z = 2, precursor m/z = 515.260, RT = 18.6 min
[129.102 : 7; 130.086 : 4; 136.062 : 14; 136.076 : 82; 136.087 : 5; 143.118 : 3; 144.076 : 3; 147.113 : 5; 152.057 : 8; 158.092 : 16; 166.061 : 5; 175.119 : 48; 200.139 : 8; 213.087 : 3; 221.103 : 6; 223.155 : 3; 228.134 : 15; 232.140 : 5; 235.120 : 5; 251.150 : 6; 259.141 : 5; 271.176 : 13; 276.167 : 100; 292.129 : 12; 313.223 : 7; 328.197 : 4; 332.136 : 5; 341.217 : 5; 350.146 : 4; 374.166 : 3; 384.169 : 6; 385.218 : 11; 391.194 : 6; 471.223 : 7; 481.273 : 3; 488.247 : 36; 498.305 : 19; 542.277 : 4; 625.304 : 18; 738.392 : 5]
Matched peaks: y1 = 175.119; y2 = 276.167; y3 = 391.194; y4 = 488.247; y5 = 625.304; y6 = 738.392; b3 = 292.129; b5 = 542.277; y1-NH3 = 158.092; y2-NH3 = 259.141; y3-NH3 = 374.166; y4-NH3 = 471.223; PD internal = 213.087; IH-CO internal = 223.155; HP internal = 235.120; IH internal = 251.150; HPD internal = 350.146; imm Y = 136.076
Candidates, best first: {"AGYIHPDTR": "secure"}
Molecular formula: C45H68N14O14 | Calculated monoisotopic mass: 1028.5039 Da | Bond coverage: 6 of 8 | Stretches of unproven order: A1-Y3

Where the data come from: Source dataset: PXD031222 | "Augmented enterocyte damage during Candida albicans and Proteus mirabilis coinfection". The study's record names Candida albicans and Proteus mirabilis HI4320. The sample: strain: HI4320; medium: KBM cell culture medium; treatment: none (unconditioned medium); time: 5 h. The proteins had been digested by trypsin. Spectrometer: Q Exactive HF.